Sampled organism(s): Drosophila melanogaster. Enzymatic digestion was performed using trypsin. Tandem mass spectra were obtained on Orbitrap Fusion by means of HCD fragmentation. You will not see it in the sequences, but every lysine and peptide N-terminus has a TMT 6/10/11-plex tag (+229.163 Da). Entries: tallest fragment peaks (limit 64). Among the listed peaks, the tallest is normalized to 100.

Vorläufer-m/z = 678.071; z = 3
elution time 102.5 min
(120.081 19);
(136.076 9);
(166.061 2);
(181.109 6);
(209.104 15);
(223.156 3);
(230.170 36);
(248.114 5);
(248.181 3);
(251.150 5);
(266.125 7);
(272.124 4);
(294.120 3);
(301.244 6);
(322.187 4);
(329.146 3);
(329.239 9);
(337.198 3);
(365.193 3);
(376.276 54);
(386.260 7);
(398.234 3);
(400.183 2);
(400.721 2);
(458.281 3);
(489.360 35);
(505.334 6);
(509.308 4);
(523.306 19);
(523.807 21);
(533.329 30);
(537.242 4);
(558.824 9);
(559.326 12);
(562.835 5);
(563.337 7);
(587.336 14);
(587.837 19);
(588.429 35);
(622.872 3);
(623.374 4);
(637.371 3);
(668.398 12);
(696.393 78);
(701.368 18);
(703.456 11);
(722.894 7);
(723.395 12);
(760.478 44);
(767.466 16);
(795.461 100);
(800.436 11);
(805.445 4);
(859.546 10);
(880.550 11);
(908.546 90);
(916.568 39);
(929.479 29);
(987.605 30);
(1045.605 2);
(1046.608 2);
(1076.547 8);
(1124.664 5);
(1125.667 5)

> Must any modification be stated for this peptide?
No, none to report.

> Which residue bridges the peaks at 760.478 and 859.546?
Peak-to-peak difference 99.068; matches valine (V), residue mass 99.068.

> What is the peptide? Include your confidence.
VGFYVLHAGVGDVIK (99%)

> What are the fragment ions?
F immonium 120.081, Y immonium 136.076, internal-HA-CO 181.109, internal-HA 209.104, internal-LH-CO 223.156, cleaved tag 230.170, internal-LH 251.150, internal-HAG 266.125, internal-VGD 272.124, a1 301.244, internal-LHA 322.187, internal-GVGD 329.146, b1 329.239, internal-HAGV 365.193, y1 376.276, b2 386.260, y2 489.360, a3 505.334, b7^2 523.306, b7^2 M+1 523.807, b3 533.329, b8^2 558.824, b8^2 M+1 559.326, y9^2 562.835, y9^2 M+1 563.337, b9^2 587.336, b9^2 M+1 587.837, y3 588.429, a4 668.398, b4 696.393, y4 703.456, b12^2 722.894, b12^2 M+1 723.395, y5 760.478, a5 767.466, b5 795.461, y6 859.546, a6 880.550, b6 908.546, y7 916.568, y8 987.605, b7 1045.605, b7 M+1 1046.608, y9 1124.664, y9 M+1 1125.667